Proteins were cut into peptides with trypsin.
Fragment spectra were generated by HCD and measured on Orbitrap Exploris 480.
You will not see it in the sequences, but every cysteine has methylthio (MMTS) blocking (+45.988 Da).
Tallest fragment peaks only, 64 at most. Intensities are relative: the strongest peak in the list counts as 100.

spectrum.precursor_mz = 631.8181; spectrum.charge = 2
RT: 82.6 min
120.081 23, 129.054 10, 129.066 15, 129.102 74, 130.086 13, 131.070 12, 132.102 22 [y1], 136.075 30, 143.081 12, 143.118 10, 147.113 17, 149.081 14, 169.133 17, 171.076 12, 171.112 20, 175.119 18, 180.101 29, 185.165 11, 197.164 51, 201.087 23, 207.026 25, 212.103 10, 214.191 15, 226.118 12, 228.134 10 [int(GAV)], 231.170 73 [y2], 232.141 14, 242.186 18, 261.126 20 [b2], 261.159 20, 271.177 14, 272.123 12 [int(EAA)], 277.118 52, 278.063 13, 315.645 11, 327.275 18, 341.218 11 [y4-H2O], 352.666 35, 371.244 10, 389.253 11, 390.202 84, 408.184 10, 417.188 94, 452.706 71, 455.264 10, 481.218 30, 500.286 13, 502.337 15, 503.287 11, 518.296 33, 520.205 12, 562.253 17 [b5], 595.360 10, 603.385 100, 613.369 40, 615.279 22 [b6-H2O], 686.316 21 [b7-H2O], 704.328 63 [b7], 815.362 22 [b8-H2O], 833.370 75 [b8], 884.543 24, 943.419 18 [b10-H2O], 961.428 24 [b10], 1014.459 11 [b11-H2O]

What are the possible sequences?
LM(+15.99)TEAAAEAGAVL
Assignment confidence: confident, 99%

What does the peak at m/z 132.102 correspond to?
Peak m/z 132.102 -> y1: the last residue (L), charge 1+.

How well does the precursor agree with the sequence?
With a calculated m/z of 631.8185, the error comes to -0.6 ppm.